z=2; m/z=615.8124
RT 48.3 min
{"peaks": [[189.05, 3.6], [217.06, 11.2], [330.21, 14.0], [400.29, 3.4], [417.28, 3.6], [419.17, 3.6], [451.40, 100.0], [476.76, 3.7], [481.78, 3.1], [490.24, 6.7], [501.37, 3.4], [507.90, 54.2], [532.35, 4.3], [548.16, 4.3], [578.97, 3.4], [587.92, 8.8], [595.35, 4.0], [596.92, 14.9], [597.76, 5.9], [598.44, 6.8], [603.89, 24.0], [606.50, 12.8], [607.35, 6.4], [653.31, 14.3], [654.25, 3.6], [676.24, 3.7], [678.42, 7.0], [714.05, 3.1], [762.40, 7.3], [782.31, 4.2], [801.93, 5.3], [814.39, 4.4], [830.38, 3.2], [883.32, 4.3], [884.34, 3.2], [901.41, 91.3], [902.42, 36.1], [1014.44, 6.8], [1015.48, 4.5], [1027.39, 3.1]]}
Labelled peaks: 417.28 = y4; 548.16 = y5; 676.24 = y6; 901.41 = y8; 451.40 = y8++; 1014.44 = y9; 507.90 = y9++; 217.06 = b2; 330.21 = b3; 814.39 = b7; 1027.39 = b9; 400.29 = y4-NH3; 189.05 = a2; 606.50 = prec-H2O++; 902.42 = y8 M+1; 1015.48 = y9 M+1
Best hit: SEIPQQMNVGK
Posterior probability: 99%
Precursor error: +2.3 ppm; Intensity explained: 70%; Precursor neutral mass: 1229.610 Da; Order taken from the database: S1-E2, P4-Q5, N8-V9, G10-K11

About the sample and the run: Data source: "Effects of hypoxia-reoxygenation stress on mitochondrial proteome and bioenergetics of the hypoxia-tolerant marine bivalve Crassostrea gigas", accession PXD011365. The biological source of the sample is Magallana gigas. The peptides result from digestion with trypsin. The peptide ions were fragmented by CID. Fragment m/z values are accurate only to about 0.5.